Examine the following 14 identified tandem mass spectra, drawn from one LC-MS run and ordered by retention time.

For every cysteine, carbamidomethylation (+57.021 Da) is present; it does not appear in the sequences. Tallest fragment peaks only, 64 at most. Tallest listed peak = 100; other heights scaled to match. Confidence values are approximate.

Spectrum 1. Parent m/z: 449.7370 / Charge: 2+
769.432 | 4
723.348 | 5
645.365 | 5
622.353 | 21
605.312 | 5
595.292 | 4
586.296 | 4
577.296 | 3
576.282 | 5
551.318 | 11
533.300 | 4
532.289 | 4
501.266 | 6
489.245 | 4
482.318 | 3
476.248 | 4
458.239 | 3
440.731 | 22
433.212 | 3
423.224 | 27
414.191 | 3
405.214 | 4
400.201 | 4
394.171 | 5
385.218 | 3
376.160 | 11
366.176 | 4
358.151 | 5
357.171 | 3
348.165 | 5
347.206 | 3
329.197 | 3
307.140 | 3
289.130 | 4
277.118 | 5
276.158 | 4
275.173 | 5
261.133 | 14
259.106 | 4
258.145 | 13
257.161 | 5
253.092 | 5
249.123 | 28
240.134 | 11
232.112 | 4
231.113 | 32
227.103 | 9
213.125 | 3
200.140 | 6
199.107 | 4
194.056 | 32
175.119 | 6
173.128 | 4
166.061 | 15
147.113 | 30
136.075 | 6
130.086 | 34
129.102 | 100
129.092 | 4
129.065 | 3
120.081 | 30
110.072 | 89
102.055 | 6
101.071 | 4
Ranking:
- EFAKFEK (0.99)
Modified residues: none
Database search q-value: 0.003
Protein: Integrin beta-1 (ITGB1, P05556)
Explained peaks:
129.10	y1-H2O
130.09	y1-NH3
120.08	imm F
147.11	y1
249.12	a2
423.22	y3
440.73	p-H2O²⁺
622.35	y5
258.15	y2-H2O
551.32	y4
102.06	a1
277.12	b2
605.31	b5-H2O
405.21	y3-H2O
476.25	b4
533.30	y4-H2O
259.11	b2-H2O
769.43	y6
276.16	y2
385.22	y6²⁺
458.24	b4-H2O
347.21	int. FAK

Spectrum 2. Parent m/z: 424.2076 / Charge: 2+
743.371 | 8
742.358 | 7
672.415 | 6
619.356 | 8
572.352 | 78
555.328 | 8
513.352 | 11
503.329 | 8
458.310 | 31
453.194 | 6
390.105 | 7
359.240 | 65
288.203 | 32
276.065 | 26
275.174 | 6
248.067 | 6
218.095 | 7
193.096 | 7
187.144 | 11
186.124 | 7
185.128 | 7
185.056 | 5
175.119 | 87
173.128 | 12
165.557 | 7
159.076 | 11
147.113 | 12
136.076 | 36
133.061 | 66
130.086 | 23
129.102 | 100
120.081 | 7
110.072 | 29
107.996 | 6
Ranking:
- DCNVAIR (0.99)
Modified residues: only the fixed ones
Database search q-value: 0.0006
Protein: WASH complex subunit 5 (WASHC5, Q12768)
Explained peaks:
175.12	y1
572.35	y5
359.24	y3
288.20	y2
458.31	y4
276.07	b2
555.33	y5-NH3
390.11	b3
185.13	int. AI
248.07	a2

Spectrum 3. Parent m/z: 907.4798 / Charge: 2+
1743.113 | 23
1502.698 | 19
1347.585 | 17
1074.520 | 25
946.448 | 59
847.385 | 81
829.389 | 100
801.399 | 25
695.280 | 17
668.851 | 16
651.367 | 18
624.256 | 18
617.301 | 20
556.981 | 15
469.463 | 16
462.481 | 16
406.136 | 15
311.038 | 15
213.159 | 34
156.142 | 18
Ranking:
- VLVNDAQKVTEGQQER (0.90)
Modified residues: none
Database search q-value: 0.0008
Protein: Transcription intermediary factor 1-beta (TRIM28, Q13263)
Explained peaks:
829.39	y7-H2O
847.39	y7
946.45	y8
213.16	b2
801.40	y14²⁺
617.30	y5
1502.70	y13

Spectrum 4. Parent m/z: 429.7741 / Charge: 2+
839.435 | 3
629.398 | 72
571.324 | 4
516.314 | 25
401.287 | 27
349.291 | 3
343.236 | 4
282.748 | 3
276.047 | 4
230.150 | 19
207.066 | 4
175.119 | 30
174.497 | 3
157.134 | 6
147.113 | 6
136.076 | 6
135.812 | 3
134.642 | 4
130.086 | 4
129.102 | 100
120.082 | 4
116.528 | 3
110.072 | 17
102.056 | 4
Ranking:
- TKIDIIR (0.85)
Modified residues: none
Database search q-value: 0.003
Protein: Serine/threonine-protein kinase N1 (PKN1, Q16512)
Explained peaks:
629.40	y5
175.12	y1
401.29	y3
516.31	y4
230.15	b2
343.24	b3

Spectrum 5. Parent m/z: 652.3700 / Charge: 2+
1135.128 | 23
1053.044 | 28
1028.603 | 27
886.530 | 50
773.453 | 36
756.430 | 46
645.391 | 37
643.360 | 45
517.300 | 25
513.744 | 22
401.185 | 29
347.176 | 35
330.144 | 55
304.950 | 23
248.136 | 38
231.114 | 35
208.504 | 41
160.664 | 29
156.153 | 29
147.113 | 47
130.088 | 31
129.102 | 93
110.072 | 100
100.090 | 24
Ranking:
- QFAAIQKEQLK (0.99)
Modified residues: none
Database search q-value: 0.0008
Protein: Ubiquitin conjugation factor E4 A (UBE4A, Q14139)
Explained peaks:
129.10	y1-H2O
330.14	b3-NH3
886.53	y7
147.11	y1
756.43	y6-NH3
643.36	p-H2O²⁺
248.14	a2
645.39	y5
773.45	y6
347.18	b3
130.09	y1-NH3
401.19	b4-NH3
1028.60	y9
517.30	y4

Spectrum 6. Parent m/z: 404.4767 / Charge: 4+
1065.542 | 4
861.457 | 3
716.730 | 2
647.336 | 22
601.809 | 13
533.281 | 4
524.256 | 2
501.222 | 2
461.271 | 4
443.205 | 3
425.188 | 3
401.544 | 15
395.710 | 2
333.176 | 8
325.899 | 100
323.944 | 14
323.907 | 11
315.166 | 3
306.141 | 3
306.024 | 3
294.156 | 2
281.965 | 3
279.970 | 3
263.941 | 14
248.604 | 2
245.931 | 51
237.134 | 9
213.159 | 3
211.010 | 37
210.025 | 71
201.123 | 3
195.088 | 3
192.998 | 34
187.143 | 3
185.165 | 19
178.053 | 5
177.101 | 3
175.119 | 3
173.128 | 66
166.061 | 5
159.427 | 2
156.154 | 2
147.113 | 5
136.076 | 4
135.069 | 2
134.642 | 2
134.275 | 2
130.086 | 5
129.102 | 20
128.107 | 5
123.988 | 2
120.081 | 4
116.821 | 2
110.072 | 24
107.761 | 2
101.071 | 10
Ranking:
- TVIVHGFTLGEKGEK (0.99)
Modified residues: none
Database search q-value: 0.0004
Protein: Isoleucine--tRNA ligase, mitochondrial (IARS2, Q9NSE4)
Explained peaks:
173.13	a2
110.07	imm H
647.34	y6
129.10	y1-H2O
401.54	y11³⁺
601.81	y11²⁺
333.18	y3
147.11	y1
130.09	y1-NH3
120.08	imm F
461.27	y4
1065.54	y10
533.28	y10²⁺
315.17	y3-H2O
201.12	b2
861.46	y8
443.21	int. HGFT
294.16	int. VHG

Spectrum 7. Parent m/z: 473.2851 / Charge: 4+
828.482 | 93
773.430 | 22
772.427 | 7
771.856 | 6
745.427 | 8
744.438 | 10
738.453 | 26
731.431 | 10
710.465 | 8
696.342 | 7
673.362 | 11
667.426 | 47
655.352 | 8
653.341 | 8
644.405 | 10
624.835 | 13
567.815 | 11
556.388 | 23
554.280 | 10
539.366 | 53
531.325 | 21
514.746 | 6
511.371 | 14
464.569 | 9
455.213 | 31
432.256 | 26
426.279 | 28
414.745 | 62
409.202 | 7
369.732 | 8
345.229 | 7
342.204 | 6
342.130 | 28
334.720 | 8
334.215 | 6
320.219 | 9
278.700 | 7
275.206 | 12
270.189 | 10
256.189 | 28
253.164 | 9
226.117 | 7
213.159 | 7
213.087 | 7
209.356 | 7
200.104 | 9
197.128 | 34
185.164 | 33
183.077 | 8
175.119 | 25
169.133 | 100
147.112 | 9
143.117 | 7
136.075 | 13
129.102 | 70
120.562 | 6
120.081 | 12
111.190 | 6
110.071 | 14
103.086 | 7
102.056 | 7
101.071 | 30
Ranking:
- IRVGLQAQPVPDEIVKK (0.99)
Modified residues: none
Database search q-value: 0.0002
Protein: Ankyrin-3 (ANK3, Q12955)
Explained peaks:
828.48	y7
129.10	y1-H2O
414.75	y7²⁺
539.37	b5
667.43	b6
455.21	int. PDEI
101.07	imm Q
342.13	int. PDE
426.28	b4
738.45	b7
511.37	a5
275.21	y2
554.28	int. PDEIV
731.43	y6
270.19	b2
147.11	y1
253.16	b2-NH3
369.73	b7²⁺
710.47	a7
102.06	imm E
334.22	b6²⁺
342.20	y9³⁺
Likely interfering peptide: RLQTSSVLVSGLR, charge 3, m/z 472.62; its peaks: y1 175.12, y4 432.26, y5 531.33, y6 644.41, b6 673.36, b7 772.43

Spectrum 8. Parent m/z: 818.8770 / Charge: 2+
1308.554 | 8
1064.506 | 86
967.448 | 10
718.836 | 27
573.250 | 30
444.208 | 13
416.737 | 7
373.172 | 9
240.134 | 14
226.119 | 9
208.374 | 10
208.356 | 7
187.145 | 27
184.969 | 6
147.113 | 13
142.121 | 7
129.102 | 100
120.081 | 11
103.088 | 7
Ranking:
- AEKDEPGAWEETFK (0.90)
Modified residues: none
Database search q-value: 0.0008
Protein: Neutral alpha-glucosidase AB (GANAB, Q14697)
Explained peaks:
129.10	y1-H2O
1064.51	y9
573.25	b5
718.84	y12²⁺
444.21	b4
147.11	y1
120.08	imm F
967.45	y8
373.17	int. EKD
226.12	int. PGA

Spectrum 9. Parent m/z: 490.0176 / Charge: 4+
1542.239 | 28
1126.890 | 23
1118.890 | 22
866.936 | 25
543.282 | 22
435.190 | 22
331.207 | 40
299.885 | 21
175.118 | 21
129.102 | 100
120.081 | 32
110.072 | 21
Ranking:
- KKPSLDDLKELM(+15.99)PDVGR (0.90)
Modified residues: oxidation on M12
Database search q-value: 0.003
Protein: Probable E3 ubiquitin-protein ligase HERC4 (HERC4, Q5GLZ8)
Explained peaks:
129.10	b2²⁺
331.21	y3
543.28	y5
175.12	y1

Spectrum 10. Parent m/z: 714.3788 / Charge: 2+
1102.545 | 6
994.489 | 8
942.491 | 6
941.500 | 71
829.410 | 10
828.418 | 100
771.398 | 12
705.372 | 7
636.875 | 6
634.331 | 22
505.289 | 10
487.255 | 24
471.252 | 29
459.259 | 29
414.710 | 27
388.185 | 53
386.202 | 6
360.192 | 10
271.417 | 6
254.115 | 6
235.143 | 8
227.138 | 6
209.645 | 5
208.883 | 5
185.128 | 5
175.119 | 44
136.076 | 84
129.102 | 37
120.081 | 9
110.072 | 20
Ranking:
- (-17.03)-QLYVLGHEAMKR (0.99)
Modified residues: cyclisation to pyroglutamate on the N-terminus
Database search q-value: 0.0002
Protein: Ubiquitin-like modifier-activating enzyme 1 (UBA1, P22314)
Explained peaks:
828.42	y7
136.08	imm Y
941.50	y8
388.19	b3
175.12	y1
471.25	y8²⁺
459.26	a4
414.71	y7²⁺
487.26	b4
634.33	y5
110.07	imm H
771.40	y6
505.29	y4
360.19	a3
994.49	b9
705.37	p-H2O²⁺
386.20	y6²⁺

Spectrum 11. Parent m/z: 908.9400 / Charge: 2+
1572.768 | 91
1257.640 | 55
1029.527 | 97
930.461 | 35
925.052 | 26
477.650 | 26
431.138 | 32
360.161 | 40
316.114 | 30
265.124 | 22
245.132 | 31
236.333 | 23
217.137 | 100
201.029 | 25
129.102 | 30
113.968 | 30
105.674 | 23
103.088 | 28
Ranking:
- MLDAEDIVNTARPDEK (0.90)
Modified residues: none
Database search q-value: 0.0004
Protein: Alpha-actinin-4 (ACTN4, O43707)
Explained peaks:
217.14	a2
1029.53	y9
1572.77	y14
1257.64	y11
360.16	b3
930.46	y8
431.14	int. DAED
245.13	b2
129.10	y1-H2O
316.11	int. DAE

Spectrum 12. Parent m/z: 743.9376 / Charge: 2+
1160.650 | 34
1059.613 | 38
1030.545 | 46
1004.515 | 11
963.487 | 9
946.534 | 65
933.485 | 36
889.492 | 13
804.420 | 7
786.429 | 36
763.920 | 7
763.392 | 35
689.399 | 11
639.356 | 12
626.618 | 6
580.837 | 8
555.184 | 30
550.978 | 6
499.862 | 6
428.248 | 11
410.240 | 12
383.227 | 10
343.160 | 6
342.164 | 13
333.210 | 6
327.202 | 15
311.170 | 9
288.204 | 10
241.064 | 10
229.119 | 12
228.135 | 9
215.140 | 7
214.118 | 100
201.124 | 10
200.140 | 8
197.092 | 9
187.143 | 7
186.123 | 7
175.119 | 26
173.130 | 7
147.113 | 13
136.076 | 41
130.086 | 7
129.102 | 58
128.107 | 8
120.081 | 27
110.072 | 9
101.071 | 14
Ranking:
- VNLTLGSIWDKIK (0.99)
Modified residues: none
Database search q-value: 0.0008
Protein: Isoform 2 of Neutral alpha-glucosidase AB (GANAB, Q14697-2)
Explained peaks:
214.12	b2
946.53	y8
129.10	y1-H2O
1059.61	y9
327.20	b3
147.11	y1
410.24	b4-H2O
689.40	y5
428.25	b4
197.09	b2-NH3
580.84	y10²⁺
186.12	a2
130.09	y1-NH3

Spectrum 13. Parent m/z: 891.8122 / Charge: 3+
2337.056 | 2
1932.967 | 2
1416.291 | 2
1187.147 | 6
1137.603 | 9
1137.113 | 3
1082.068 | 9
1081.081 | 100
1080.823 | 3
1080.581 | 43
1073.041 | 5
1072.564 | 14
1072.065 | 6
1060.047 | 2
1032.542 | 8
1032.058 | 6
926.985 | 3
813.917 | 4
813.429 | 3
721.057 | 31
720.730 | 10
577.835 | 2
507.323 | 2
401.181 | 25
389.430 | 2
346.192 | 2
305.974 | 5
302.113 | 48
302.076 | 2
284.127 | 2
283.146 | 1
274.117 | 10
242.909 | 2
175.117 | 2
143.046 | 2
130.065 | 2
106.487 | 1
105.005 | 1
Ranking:
- DWVIPPINLPENSRGPFPQELVR (0.90)
Modified residues: none
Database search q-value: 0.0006
Protein: Cadherin-2 (CDH2, P19022)
Explained peaks:
1081.08	y19²⁺+i
302.11	b2
1080.58	y19²⁺
401.18	b3
1072.56	y19-NH3²⁺+i
274.12	a2
1072.07	y19-NH3²⁺
1032.06	y18²⁺
1137.11	y20²⁺
813.43	y14²⁺
926.99	y16²⁺
1932.97	b17
175.12	y1

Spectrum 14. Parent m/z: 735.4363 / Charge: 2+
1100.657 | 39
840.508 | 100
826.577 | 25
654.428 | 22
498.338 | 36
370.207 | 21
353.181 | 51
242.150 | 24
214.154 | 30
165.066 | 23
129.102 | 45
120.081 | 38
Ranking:
- QLQFLWGVPLIR (0.90)
Modified residues: none
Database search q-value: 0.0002
Protein: Ubiquitin-protein ligase E3B (UBE3B, Q7Z3V4)
Explained peaks:
840.51	y7
353.18	b3-NH3
1100.66	y9
120.08	imm F
498.34	y4
214.15	a2
242.15	b2
654.43	y6
370.21	b3

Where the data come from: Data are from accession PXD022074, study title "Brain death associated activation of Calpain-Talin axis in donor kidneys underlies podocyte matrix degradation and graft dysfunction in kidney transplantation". Derived from Homo sapiens. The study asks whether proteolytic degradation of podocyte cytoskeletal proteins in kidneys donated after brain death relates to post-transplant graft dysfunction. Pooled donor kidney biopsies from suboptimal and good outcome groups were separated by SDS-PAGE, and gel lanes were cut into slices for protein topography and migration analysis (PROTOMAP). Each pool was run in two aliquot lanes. Enzyme: trypsin. These spectra were measured on Q Exactive HF.